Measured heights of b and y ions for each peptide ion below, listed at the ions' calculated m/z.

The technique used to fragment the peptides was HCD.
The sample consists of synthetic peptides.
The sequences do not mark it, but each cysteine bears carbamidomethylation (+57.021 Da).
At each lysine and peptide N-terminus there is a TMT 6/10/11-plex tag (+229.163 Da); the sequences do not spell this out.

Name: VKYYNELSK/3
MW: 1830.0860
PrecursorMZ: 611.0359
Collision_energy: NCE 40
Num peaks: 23
329.239 44 b1
343.752 41 b2^2
376.276 53 y1
425.284 40 b3^2
463.308 100 y2
506.815 24 b4^2
563.837 58 b5^2
576.392 58 y3
628.358 85 b6^2
684.900 17 b7^2
686.497 15 b2
705.434 31 y4
728.416 9 b8^2
751.935 27 y8^2
819.477 44 y5
849.560 11 b3
982.541 32 y6
1012.623 7 b4
1126.666 13 b5
1145.604 27 y7
1255.709 18 b6
1368.793 4 b7
1455.825 4 b8

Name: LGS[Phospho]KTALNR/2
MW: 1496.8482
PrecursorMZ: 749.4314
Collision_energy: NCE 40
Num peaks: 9
175.119 100 y1
289.162 15 y2
343.254 55 b1
400.276 34 b2
402.246 20 y3
466.298 10 y6^2
473.283 27 y4
574.331 21 y5
931.589 17 y6

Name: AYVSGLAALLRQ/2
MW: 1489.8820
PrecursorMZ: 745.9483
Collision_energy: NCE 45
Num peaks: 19
147.076 14 y1
301.207 100 b1
303.178 11 y2
416.262 8 y3
464.271 73 b2
529.346 4 y4
563.339 32 b3
600.383 4 y5
650.371 52 b4
671.420 6 y6
707.393 77 b5
820.477 46 b6
841.525 11 y8
891.514 46 b7
928.557 17 y9
962.551 30 b8
1027.626 10 y10
1075.635 5 b9
1190.689 8 y11

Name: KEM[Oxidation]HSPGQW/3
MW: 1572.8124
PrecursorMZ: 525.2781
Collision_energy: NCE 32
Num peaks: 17
205.097 22 y1
333.156 4 y2
358.739 6 b2^2
390.177 1 y3
432.257 6 b3^2
487.230 15 y4
500.786 38 b4^2
544.302 100 b5^2
574.262 3 y5
587.428 1 b1
592.829 3 b6^2
621.339 44 b7^2
685.369 55 b8^2
716.471 3 b2
863.506 1 b3
1000.565 1 b4
1087.597 2 b5

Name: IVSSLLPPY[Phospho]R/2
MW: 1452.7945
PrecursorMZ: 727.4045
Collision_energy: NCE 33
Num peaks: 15
175.119 21 y1
343.254 41 b1
442.323 24 b2
515.201 7 y3
529.355 9 b3
612.254 100 y4
616.387 14 b4
725.338 14 y5
729.471 37 b5
838.422 4 y6
842.555 81 b6
925.454 7 y7
1012.486 20 y8
1111.555 30 y9
1279.690 3 b9

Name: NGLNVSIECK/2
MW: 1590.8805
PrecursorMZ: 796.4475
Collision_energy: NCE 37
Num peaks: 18
344.213 44 b1
376.276 48 y1
401.235 58 b2
514.319 48 b3
536.306 62 y2
628.362 100 b4
665.349 54 y3
727.430 48 b5
778.433 28 y4
814.462 48 b6
865.465 71 y5
927.546 14 b7
964.534 23 y6
1056.589 23 b8
1078.576 25 y7
1191.661 5 y8
1216.619 9 b9
1248.682 19 y9

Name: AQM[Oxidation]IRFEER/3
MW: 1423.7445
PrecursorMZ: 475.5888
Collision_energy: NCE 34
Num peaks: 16
175.119 71 y1
290.640 4 y4^2
301.207 11 b1
304.162 100 y2
368.690 2 y5^2
423.247 8 b5^2
425.233 12 y6^2
429.266 38 b2
433.204 12 y3
496.781 3 b6^2
561.302 43 b7^2
562.779 2 y8^2
576.301 13 b3
580.273 30 y4
625.824 21 b8^2
689.385 2 b4